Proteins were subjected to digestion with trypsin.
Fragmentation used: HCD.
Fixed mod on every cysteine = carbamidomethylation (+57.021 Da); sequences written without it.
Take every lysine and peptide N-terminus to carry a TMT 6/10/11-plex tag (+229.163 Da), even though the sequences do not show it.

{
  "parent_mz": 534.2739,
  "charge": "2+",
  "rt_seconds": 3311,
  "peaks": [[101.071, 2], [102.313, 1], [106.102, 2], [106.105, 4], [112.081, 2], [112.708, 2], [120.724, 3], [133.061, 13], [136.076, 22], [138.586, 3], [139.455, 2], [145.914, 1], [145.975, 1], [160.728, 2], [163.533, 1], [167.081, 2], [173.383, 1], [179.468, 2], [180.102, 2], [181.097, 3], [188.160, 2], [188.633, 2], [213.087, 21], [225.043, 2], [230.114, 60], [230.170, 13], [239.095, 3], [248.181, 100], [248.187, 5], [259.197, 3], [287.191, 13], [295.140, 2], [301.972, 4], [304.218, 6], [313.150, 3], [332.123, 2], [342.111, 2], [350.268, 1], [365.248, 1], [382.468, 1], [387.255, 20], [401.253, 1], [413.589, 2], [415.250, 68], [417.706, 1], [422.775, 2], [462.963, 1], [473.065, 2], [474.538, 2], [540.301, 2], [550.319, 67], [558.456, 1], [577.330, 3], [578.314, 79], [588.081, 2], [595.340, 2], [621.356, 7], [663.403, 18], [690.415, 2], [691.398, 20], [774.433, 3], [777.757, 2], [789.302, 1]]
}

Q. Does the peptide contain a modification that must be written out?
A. Yes. Present: oxidation on M5.

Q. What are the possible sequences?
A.
  GQYLM(ox)PN - confident, 98%

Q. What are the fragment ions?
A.
Q immonium: 101.071
y1: 133.061
Y immonium: 136.076
y2-NH3: 213.087
y2: 230.114
tag ion: 230.170
a1: 259.197
b1: 287.191
y3-CH4SO: 313.150
a2: 387.255
b2: 415.250
a3: 550.319
b3: 578.314
a4: 663.403
b4: 691.398
b5-CH4SO: 774.433

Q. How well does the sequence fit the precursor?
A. The computed m/z is 534.2733; the error is therefore +1.1 ppm.